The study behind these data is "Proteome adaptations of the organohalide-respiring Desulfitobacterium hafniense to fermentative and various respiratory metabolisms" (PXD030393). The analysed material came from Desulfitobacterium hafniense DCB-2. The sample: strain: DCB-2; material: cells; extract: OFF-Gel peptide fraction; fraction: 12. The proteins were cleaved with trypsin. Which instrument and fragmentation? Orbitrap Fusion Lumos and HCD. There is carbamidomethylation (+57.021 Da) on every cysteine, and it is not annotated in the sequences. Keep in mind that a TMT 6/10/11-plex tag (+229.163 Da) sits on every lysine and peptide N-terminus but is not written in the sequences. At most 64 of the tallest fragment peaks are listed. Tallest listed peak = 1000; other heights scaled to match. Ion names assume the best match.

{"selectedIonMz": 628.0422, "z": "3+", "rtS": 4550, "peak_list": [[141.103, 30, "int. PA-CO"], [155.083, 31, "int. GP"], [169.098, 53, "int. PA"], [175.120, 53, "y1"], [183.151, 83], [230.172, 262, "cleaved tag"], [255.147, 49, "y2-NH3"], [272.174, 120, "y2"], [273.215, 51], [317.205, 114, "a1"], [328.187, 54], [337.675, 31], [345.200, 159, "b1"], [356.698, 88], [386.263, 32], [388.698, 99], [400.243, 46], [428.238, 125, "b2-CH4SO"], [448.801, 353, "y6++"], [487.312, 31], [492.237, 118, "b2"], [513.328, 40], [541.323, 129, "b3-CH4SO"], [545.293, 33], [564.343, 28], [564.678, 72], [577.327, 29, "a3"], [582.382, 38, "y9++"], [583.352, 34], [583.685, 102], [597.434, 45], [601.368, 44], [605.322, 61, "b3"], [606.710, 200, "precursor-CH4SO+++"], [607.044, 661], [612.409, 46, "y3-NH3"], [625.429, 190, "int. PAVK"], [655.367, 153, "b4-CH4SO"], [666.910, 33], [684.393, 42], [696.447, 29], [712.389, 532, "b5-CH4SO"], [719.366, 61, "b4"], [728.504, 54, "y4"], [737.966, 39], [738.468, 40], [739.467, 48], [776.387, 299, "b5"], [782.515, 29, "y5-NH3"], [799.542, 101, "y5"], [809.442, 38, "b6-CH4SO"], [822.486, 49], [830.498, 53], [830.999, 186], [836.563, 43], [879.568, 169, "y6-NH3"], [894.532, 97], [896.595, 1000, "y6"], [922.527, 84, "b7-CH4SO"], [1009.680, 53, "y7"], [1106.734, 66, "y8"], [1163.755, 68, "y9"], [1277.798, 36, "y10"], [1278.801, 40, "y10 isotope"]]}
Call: DM[Oxidation]LNGPIPAVKPR [99%]
Modifications: oxidation on M2
Chemical formula: C78[13C]8H146N20[15N]2O22S
Calculated monoisotopic mass: 1881.0912 Da
Cleavages seen: 11 of 12
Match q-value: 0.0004
Source protein: inorganic diphosphatase (Dhaf_1515, B8FP42)
Location: 72-84
Organism: Desulfitobacterium hafniense
Residues whose order the peaks leave open: V10-K11